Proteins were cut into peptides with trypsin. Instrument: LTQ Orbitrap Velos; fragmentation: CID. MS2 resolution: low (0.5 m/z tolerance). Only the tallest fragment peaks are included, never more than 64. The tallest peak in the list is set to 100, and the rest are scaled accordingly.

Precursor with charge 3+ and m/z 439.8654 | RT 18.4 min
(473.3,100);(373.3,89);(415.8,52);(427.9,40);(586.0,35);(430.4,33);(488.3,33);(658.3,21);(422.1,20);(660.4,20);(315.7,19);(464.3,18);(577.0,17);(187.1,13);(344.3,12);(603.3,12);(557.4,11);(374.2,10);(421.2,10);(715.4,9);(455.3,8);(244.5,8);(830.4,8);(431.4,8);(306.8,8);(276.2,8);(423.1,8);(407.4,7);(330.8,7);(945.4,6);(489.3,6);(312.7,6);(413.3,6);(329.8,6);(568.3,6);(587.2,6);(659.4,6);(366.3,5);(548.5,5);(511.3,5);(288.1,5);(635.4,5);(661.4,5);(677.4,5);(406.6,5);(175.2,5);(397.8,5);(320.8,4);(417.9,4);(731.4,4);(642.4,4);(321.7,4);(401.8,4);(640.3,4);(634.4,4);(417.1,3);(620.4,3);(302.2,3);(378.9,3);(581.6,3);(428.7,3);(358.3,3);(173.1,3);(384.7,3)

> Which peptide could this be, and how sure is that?
FGAHSSAGDDPTR
Est. probability: 99%
Lower-ranked matches: n/a

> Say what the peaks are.
175.2 (y1); 187.1 (b2-18 or y3(2+)); 302.2 (y5(2+)); 329.8 (b7(2+)); 330.8 (y6(2+)); 358.3 (b8(2+)); 373.3 (y3); 374.2 (y3 M+1); 413.3 (b4); 415.8 (b9(2+)); 464.3 (b10-18(2+)); 473.3 (b10(2+)); 488.3 (y4); 489.3 (y4 M+1); 557.4 (y11(2+)); 577.0 (y12-18(2+)); 586.0 (y12(2+)); 603.3 (y5); 640.3 (b7-18); 658.3 (b7); 659.4 (b7 M+1); 660.4 (y6); 661.4 (y6 M+1); 715.4 (b8); 731.4 (y7); 830.4 (b9); 945.4 (b10)

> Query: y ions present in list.
y1, y3, y4, y5, y6, y7, y11 and y12.

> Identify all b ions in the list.
b4, b7, b8, b9 and b10.

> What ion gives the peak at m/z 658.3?
Ion b7 is the peak at m/z 658.3: the first 7 residues (FGAHSSA), charge 1+.